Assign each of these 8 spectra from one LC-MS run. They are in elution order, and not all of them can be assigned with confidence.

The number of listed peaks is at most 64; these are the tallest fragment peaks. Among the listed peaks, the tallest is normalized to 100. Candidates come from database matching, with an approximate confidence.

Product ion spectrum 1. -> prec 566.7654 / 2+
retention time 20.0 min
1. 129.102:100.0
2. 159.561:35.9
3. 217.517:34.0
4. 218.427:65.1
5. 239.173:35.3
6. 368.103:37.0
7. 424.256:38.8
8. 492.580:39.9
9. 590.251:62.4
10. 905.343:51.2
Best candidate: KVEADGENDR
P(correct): 60%
Matched peaks:
1. 129.102:100.0 ?
2. 159.561:35.9 ?
3. 217.517:34.0 ?
4. 218.427:65.1 ?
5. 239.173:35.3 ?
6. 368.103:37.0 ?
7. 424.256:38.8 ?
8. 492.580:39.9 ?
9. 590.251:62.4 y5
10. 905.343:51.2 y8

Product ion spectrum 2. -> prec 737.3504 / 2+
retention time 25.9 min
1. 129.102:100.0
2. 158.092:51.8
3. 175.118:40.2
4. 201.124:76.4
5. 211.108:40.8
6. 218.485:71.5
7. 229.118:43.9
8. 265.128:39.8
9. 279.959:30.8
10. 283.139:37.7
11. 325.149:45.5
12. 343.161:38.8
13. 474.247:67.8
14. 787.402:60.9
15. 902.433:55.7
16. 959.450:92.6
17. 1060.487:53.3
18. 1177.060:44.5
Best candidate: EVNATGDEAINNAR
P(correct): 99%
Theoretical neutral mass: 1472.6855 Da
Bond coverage: 8 of 13
Matched peaks:
1. 129.102:100.0 ?
2. 158.092:51.8 y1-NH3
3. 175.118:40.2 y1
4. 201.124:76.4 a2
5. 211.108:40.8 b2-H2O
6. 218.485:71.5 ?
7. 229.118:43.9 b2
8. 265.128:39.8 ?
9. 279.959:30.8 ?
10. 283.139:37.7 ?
11. 325.149:45.5 b3-H2O
12. 343.161:38.8 b3
13. 474.247:67.8 y4
14. 787.402:60.9 y7
15. 902.433:55.7 y8
16. 959.450:92.6 y9
17. 1060.487:53.3 y10
18. 1177.060:44.5 ?

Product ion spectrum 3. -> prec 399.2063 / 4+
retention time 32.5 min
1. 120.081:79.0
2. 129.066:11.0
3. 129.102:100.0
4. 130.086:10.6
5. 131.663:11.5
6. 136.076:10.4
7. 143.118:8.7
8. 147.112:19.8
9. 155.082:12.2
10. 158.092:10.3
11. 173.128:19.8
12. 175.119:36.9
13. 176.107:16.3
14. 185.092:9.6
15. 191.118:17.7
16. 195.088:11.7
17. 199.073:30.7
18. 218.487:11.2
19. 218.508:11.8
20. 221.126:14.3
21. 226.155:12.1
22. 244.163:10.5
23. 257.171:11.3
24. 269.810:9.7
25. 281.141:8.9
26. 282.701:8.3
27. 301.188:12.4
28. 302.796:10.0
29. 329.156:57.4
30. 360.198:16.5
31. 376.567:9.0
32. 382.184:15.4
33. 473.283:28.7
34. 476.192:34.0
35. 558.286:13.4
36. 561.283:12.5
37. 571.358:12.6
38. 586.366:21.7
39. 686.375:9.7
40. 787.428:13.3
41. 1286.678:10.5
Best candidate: RGDM[+15.9949]IAFTKEQGPK
P(correct): 99%
Theoretical neutral mass: 1592.7981 Da
Bond coverage: 8 of 13
Matched peaks:
1. 120.081:79.0 immonium F
2. 129.066:11.0 ?
3. 129.102:100.0 y1-H2O
4. 130.086:10.6 y1-NH3
5. 131.663:11.5 ?
6. 136.076:10.4 ?
7. 143.118:8.7 ?
8. 147.112:19.8 y1
9. 155.082:12.2 ?
10. 158.092:10.3 ?
11. 173.128:19.8 ?
12. 175.119:36.9 ?
13. 176.107:16.3 ?
14. 185.092:9.6 ?
15. 191.118:17.7 ?
16. 195.088:11.7 ?
17. 199.073:30.7 ?
18. 218.487:11.2 ?
19. 218.508:11.8 ?
20. 221.126:14.3 ?
21. 226.155:12.1 y2-H2O
22. 244.163:10.5 y2
23. 257.171:11.3 ?
24. 269.810:9.7 ?
25. 281.141:8.9 ?
26. 282.701:8.3 ?
27. 301.188:12.4 y3
28. 302.796:10.0 ?
29. 329.156:57.4 b3
30. 360.198:16.5 ?
31. 376.567:9.0 ?
32. 382.184:15.4 ?
33. 473.283:28.7 ?
34. 476.192:34.0 b4
35. 558.286:13.4 y5
36. 561.283:12.5 ?
37. 571.358:12.6 ?
38. 586.366:21.7 ?
39. 686.375:9.7 y6
40. 787.428:13.3 y7
41. 1286.678:10.5 ?

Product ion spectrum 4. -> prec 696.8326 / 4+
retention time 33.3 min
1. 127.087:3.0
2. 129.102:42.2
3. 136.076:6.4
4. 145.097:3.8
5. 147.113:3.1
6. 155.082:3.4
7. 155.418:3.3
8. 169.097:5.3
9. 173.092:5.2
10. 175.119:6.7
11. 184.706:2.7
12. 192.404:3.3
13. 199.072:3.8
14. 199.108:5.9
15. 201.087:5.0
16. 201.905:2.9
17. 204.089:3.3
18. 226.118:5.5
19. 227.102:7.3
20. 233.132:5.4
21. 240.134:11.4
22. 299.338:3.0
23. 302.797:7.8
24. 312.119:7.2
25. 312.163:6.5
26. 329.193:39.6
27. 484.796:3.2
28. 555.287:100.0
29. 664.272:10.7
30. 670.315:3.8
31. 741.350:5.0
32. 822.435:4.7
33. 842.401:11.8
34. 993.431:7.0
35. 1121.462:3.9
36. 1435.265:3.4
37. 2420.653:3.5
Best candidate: [+42.0106]-ASEKPEDGHQPEKEGPAITADPEPGR
P(correct): 90%
Theoretical neutral mass: 2783.2998 Da
Bond coverage: 7 of 25
Matched peaks:
1. 127.087:3.0 int. GP-CO
2. 129.102:42.2 ?
3. 136.076:6.4 ?
4. 145.097:3.8 ?
5. 147.113:3.1 ?
6. 155.082:3.4 int. GP
7. 155.418:3.3 ?
8. 169.097:5.3 int. PA
9. 173.092:5.2 a2
10. 175.119:6.7 y1
11. 184.706:2.7 ?
12. 192.404:3.3 ?
13. 199.072:3.8 ?
14. 199.108:5.9 int. PE-CO
15. 201.087:5.0 b2
16. 201.905:2.9 ?
17. 204.089:3.3 ?
18. 226.118:5.5 int. QP
19. 227.102:7.3 int. PE
20. 233.132:5.4 ?
21. 240.134:11.4 ?
22. 299.338:3.0 ?
23. 302.797:7.8 ?
24. 312.119:7.2 b3-H2O
25. 312.163:6.5 y3-NH3
26. 329.193:39.6 y3
27. 484.796:3.2 ?
28. 555.287:100.0 ?
29. 664.272:10.7 int. PEDGHQ
30. 670.315:3.8 y6
31. 741.350:5.0 y7
32. 822.435:4.7 ?
33. 842.401:11.8 y8
34. 993.431:7.0 b9
35. 1121.462:3.9 ?
36. 1435.265:3.4 ?
37. 2420.653:3.5 ?

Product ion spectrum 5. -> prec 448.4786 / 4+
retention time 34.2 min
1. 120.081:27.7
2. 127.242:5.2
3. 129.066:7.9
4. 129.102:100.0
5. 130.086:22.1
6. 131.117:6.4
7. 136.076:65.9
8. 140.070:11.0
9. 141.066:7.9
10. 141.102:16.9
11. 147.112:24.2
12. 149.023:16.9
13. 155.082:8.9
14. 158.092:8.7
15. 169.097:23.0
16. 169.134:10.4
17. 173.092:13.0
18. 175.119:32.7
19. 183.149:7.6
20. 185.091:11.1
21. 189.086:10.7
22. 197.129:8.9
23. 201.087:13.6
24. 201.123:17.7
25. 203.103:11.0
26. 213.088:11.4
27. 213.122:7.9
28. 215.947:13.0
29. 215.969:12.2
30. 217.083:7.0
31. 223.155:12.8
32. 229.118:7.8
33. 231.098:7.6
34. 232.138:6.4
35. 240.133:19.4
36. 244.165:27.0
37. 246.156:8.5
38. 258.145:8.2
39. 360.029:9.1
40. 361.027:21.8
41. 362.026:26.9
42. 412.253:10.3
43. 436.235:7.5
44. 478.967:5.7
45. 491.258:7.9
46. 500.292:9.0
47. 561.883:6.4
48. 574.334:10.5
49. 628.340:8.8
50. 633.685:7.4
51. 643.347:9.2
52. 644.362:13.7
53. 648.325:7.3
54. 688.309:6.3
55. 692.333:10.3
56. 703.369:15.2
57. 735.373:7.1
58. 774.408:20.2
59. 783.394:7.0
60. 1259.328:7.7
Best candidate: AEKEAYIDPAEAEKAR
P(correct): 99%
Theoretical neutral mass: 1789.8846 Da
Bond coverage: 8 of 15
Matched peaks:
1. 120.081:27.7 ?
2. 127.242:5.2 ?
3. 129.066:7.9 ?
4. 129.102:100.0 ?
5. 130.086:22.1 ?
6. 131.117:6.4 ?
7. 136.076:65.9 immonium Y
8. 140.070:11.0 ?
9. 141.066:7.9 ?
10. 141.102:16.9 ?
11. 147.112:24.2 ?
12. 149.023:16.9 ?
13. 155.082:8.9 ?
14. 158.092:8.7 y1-NH3
15. 169.097:23.0 ?
16. 169.134:10.4 ?
17. 173.092:13.0 a2
18. 175.119:32.7 y1
19. 183.149:7.6 ?
20. 185.091:11.1 ?
21. 189.086:10.7 ?
22. 197.129:8.9 ?
23. 201.087:13.6 b2
24. 201.123:17.7 ?
25. 203.103:11.0 ?
26. 213.088:11.4 ?
27. 213.122:7.9 ?
28. 215.947:13.0 ?
29. 215.969:12.2 ?
30. 217.083:7.0 ?
31. 223.155:12.8 ?
32. 229.118:7.8 ?
33. 231.098:7.6 ?
34. 232.138:6.4 ?
35. 240.133:19.4 ?
36. 244.165:27.0 ?
37. 246.156:8.5 y2
38. 258.145:8.2 ?
39. 360.029:9.1 ?
40. 361.027:21.8 ?
41. 362.026:26.9 ?
42. 412.253:10.3 ?
43. 436.235:7.5 y8²⁺
44. 478.967:5.7 ?
45. 491.258:7.9 ?
46. 500.292:9.0 ?
47. 561.883:6.4 ?
48. 574.334:10.5 y5
49. 628.340:8.8 ?
50. 633.685:7.4 ?
51. 643.347:9.2 ?
52. 644.362:13.7 ?
53. 648.325:7.3 ?
54. 688.309:6.3 ?
55. 692.333:10.3 b6
56. 703.369:15.2 y6
57. 735.373:7.1 ?
58. 774.408:20.2 y7
59. 783.394:7.0 ?
60. 1259.328:7.7 ?

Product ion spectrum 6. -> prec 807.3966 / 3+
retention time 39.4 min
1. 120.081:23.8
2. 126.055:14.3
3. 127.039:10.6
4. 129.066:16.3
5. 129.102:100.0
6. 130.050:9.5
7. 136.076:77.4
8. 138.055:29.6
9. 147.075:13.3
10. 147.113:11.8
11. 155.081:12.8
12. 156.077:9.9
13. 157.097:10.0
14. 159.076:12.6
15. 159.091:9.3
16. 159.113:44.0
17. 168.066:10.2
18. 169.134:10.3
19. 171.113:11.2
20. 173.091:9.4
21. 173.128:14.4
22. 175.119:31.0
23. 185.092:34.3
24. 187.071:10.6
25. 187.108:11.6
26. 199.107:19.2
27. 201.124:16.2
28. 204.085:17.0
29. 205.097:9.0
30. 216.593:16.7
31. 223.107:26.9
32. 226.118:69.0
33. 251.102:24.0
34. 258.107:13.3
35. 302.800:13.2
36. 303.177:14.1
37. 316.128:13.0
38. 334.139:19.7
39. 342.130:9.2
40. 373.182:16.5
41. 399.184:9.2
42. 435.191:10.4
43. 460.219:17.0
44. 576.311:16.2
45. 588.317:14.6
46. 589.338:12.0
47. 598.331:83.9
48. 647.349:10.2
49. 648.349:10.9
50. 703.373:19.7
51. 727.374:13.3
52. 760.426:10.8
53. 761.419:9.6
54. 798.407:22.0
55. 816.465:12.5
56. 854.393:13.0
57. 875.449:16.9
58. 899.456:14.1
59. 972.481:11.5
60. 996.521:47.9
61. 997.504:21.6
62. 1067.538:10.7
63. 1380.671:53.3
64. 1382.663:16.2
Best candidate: YSTTPQFSKPSEAPTAEPQPTR
P(correct): 90%
Theoretical neutral mass: 2419.1656 Da
Bond coverage: 8 of 21
Matched peaks:
1. 120.081:23.8 immonium F
2. 126.055:14.3 ?
3. 127.039:10.6 ?
4. 129.066:16.3 ?
5. 129.102:100.0 ?
6. 130.050:9.5 ?
7. 136.076:77.4 immonium Y
8. 138.055:29.6 ?
9. 147.075:13.3 ?
10. 147.113:11.8 ?
11. 155.081:12.8 ?
12. 156.077:9.9 ?
13. 157.097:10.0 ?
14. 159.076:12.6 ?
15. 159.091:9.3 ?
16. 159.113:44.0 ?
17. 168.066:10.2 ?
18. 169.134:10.3 ?
19. 171.113:11.2 ?
20. 173.091:9.4 ?
21. 173.128:14.4 ?
22. 175.119:31.0 y1
23. 185.092:34.3 ?
24. 187.071:10.6 ?
25. 187.108:11.6 ?
26. 199.107:19.2 ?
27. 201.124:16.2 ?
28. 204.085:17.0 ?
29. 205.097:9.0 ?
30. 216.593:16.7 ?
31. 223.107:26.9 a2
32. 226.118:69.0 ?
33. 251.102:24.0 b2
34. 258.107:13.3 ?
35. 302.800:13.2 ?
36. 303.177:14.1 ?
37. 316.128:13.0 ?
38. 334.139:19.7 b3-H2O
39. 342.130:9.2 ?
40. 373.182:16.5 ?
41. 399.184:9.2 int. EAPT
42. 435.191:10.4 b4-H2O
43. 460.219:17.0 int. PQFS
44. 576.311:16.2 ?
45. 588.317:14.6 int. PQFSK
46. 589.338:12.0 ?
47. 598.331:83.9 y5
48. 647.349:10.2 ?
49. 648.349:10.9 ?
50. 703.373:19.7 ?
51. 727.374:13.3 y6
52. 760.426:10.8 ?
53. 761.419:9.6 ?
54. 798.407:22.0 y7
55. 816.465:12.5 ?
56. 854.393:13.0 ?
57. 875.449:16.9 ?
58. 899.456:14.1 y8
59. 972.481:11.5 ?
60. 996.521:47.9 ?
61. 997.504:21.6 ?
62. 1067.538:10.7 y10
63. 1380.671:53.3 y13
64. 1382.663:16.2 ?

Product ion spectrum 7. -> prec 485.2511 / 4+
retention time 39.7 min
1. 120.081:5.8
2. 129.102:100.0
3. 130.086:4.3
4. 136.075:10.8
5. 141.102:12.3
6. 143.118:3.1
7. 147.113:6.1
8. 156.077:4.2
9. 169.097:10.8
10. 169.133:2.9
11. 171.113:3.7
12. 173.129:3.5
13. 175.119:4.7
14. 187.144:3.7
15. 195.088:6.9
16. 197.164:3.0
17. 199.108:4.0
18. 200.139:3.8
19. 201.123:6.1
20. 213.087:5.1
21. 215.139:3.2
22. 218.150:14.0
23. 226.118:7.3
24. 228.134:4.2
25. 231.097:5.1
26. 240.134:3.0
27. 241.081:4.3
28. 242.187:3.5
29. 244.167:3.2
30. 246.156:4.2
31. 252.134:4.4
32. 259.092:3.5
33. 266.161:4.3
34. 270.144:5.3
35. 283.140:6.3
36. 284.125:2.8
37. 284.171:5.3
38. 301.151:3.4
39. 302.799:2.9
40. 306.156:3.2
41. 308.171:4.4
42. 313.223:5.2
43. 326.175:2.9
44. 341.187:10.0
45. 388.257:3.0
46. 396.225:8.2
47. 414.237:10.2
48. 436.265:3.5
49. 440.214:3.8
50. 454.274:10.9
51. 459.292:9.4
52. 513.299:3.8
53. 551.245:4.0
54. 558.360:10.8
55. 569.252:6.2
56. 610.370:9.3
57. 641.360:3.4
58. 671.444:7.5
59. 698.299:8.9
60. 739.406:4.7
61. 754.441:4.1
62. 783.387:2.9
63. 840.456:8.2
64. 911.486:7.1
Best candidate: EEAKEEITPATEGVLGHK
P(correct): 99%
Theoretical neutral mass: 1936.9742 Da
Bond coverage: 9 of 17
Matched peaks:
1. 120.081:5.8 ?
2. 129.102:100.0 y1-H2O
3. 130.086:4.3 y1-NH3
4. 136.075:10.8 ?
5. 141.102:12.3 ?
6. 143.118:3.1 ?
7. 147.113:6.1 y1
8. 156.077:4.2 ?
9. 169.097:10.8 ?
10. 169.133:2.9 ?
11. 171.113:3.7 ?
12. 173.129:3.5 ?
13. 175.119:4.7 ?
14. 187.144:3.7 ?
15. 195.088:6.9 ?
16. 197.164:3.0 ?
17. 199.108:4.0 ?
18. 200.139:3.8 ?
19. 201.123:6.1 ?
20. 213.087:5.1 ?
21. 215.139:3.2 ?
22. 218.150:14.0 ?
23. 226.118:7.3 ?
24. 228.134:4.2 ?
25. 231.097:5.1 a2
26. 240.134:3.0 ?
27. 241.081:4.3 b2-H2O
28. 242.187:3.5 ?
29. 244.167:3.2 ?
30. 246.156:4.2 ?
31. 252.134:4.4 int. TPA-H2O
32. 259.092:3.5 b2
33. 266.161:4.3 y2-H2O
34. 270.144:5.3 int. TPA
35. 283.140:6.3 ?
36. 284.125:2.8 ?
37. 284.171:5.3 y2
38. 301.151:3.4 ?
39. 302.799:2.9 ?
40. 306.156:3.2 ?
41. 308.171:4.4 int. LGH
42. 313.223:5.2 ?
43. 326.175:2.9 ?
44. 341.187:10.0 y3
45. 388.257:3.0 ?
46. 396.225:8.2 ?
47. 414.237:10.2 ?
48. 436.265:3.5 y4-H2O
49. 440.214:3.8 b4-H2O
50. 454.274:10.9 y4
51. 459.292:9.4 ?
52. 513.299:3.8 ?
53. 551.245:4.0 ?
54. 558.360:10.8 ?
55. 569.252:6.2 b5-H2O
56. 610.370:9.3 y6
57. 641.360:3.4 ?
58. 671.444:7.5 ?
59. 698.299:8.9 b6-H2O
60. 739.406:4.7 y7
61. 754.441:4.1 ?
62. 783.387:2.9 ?
63. 840.456:8.2 y8
64. 911.486:7.1 y9

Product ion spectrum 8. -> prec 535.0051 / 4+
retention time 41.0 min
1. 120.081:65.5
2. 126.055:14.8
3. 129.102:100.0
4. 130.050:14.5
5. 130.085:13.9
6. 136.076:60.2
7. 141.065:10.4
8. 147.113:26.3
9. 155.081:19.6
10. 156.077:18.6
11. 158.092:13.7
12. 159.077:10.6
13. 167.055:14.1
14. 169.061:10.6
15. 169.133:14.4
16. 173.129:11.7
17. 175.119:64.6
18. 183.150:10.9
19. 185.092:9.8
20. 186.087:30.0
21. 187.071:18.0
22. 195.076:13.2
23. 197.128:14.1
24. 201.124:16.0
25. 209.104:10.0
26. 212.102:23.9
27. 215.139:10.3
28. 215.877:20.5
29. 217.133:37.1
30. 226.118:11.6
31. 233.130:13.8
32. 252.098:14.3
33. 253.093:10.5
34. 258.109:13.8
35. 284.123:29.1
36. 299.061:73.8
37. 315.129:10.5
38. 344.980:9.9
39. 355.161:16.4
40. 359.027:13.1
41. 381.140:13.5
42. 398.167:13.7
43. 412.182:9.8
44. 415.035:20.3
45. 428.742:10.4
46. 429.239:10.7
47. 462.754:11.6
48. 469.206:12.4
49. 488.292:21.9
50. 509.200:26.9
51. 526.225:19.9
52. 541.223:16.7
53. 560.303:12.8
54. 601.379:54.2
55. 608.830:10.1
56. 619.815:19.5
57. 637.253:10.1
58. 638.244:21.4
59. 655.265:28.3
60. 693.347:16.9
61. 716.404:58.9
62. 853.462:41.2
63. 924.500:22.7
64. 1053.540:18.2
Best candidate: NPGEAGEPFGQEAHDLANKR
P(correct): 99%
Theoretical neutral mass: 2135.9984 Da
Bond coverage: 14 of 19
Matched peaks:
1. 120.081:65.5 immonium F
2. 126.055:14.8 ?
3. 129.102:100.0 ?
4. 130.050:14.5 ?
5. 130.085:13.9 ?
6. 136.076:60.2 ?
7. 141.065:10.4 ?
8. 147.113:26.3 ?
9. 155.081:19.6 int. PG
10. 156.077:18.6 ?
11. 158.092:13.7 y1-NH3
12. 159.077:10.6 int. GE-CO
13. 167.055:14.1 ?
14. 169.061:10.6 int. GE-H2O
15. 169.133:14.4 ?
16. 173.129:11.7 ?
17. 175.119:64.6 y1
18. 183.150:10.9 ?
19. 185.092:9.8 ?
20. 186.087:30.0 int. GQ
21. 187.071:18.0 int. GE
22. 195.076:13.2 b2-NH3
23. 197.128:14.1 ?
24. 201.124:16.0 ?
25. 209.104:10.0 int. AH
26. 212.102:23.9 b2
27. 215.139:10.3 ?
28. 215.877:20.5 ?
29. 217.133:37.1 ?
30. 226.118:11.6 ?
31. 233.130:13.8 ?
32. 252.098:14.3 b3-NH3
33. 253.093:10.5 int. HD
34. 258.109:13.8 int. QE
35. 284.123:29.1 int. PGE
36. 299.061:73.8 ?
37. 315.129:10.5 int. GQE
38. 344.980:9.9 ?
39. 355.161:16.4 int. PGEA
40. 359.027:13.1 ?
41. 381.140:13.5 b4-NH3
42. 398.167:13.7 b4
43. 412.182:9.8 int. PGEAG
44. 415.035:20.3 ?
45. 428.742:10.4 ?
46. 429.239:10.7 ?
47. 462.754:11.6 y8²⁺
48. 469.206:12.4 b5
49. 488.292:21.9 y4
50. 509.200:26.9 b6-NH3
51. 526.225:19.9 b6
52. 541.223:16.7 int. PGEAGE
53. 560.303:12.8 ?
54. 601.379:54.2 y5
55. 608.830:10.1 ?
56. 619.815:19.5 y11²⁺
57. 637.253:10.1 b7-H2O
58. 638.244:21.4 b7-NH3
59. 655.265:28.3 b7
60. 693.347:16.9 y12²⁺
61. 716.404:58.9 y6
62. 853.462:41.2 y7
63. 924.500:22.7 y8
64. 1053.540:18.2 y9

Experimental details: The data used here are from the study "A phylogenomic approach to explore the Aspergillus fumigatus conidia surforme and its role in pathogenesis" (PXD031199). Sample details: material: conidial surface peptides (trypsin shaving); medium: potato dextrose agar. The proteins were cleaved with trypsin. Mass spectrometer used: Q Exactive HF.